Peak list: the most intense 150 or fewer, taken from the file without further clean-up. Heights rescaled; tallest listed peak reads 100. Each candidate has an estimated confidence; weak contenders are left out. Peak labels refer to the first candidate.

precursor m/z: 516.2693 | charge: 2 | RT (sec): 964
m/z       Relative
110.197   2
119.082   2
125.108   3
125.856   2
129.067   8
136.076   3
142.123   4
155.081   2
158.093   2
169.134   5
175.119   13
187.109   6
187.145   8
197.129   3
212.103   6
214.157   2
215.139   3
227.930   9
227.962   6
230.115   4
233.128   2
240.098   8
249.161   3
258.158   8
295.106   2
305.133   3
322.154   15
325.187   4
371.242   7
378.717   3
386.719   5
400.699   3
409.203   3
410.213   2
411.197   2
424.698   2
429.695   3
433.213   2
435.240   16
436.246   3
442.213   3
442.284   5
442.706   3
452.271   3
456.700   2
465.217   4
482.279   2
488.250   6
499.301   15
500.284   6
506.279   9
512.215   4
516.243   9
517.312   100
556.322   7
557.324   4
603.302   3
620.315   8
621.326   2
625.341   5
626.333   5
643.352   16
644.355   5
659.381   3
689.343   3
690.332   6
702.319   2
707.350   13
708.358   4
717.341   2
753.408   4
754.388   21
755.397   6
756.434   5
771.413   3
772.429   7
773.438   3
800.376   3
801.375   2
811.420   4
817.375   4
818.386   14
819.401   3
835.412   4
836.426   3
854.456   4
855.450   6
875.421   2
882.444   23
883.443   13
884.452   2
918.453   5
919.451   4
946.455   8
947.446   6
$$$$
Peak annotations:
435.240: y3
643.352: y6-CH4SO
322.154: y2
818.386: y7-NH3
175.119: y1
707.350: y6
506.279: y4
620.315: y5
258.158: y2-CH4SO
371.242: y3-CH4SO
556.322: y5-CH4SO
690.332: y6-NH3
169.134: a2
918.453: y8
644.355: y6-CH4SO isotope
557.324: y5-CH4SO isotope
708.358: y6 isotope
919.451: y8 isotope
835.412: y7
325.187: b3
409.203: y7-H2O^2
436.246: y3 isotope
197.129: b2
771.413: y7-CH4SO
689.343: y6-H2O
603.302: y5-NH3
305.133: y2-NH3
158.093: y1-NH3
Best hit: LT[Dehydrated]QSNAIM[Oxidation]R
Certainty: likely, 80%
Lower-ranked matches: LTQS[Dehydrated]NAIM[Oxidation]R, unlikely, 10%; none of these, unlikely, 10%
Measured neutral mass: 1030.524 Da

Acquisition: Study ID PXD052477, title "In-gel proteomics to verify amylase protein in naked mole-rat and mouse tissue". The study's record names Mus musculus and Heterocephalus glaber. Sample details: extract: in-gel tryptic digest. The proteins had been digested by trypsin. Setup: Orbitrap Exploris 480, HCD.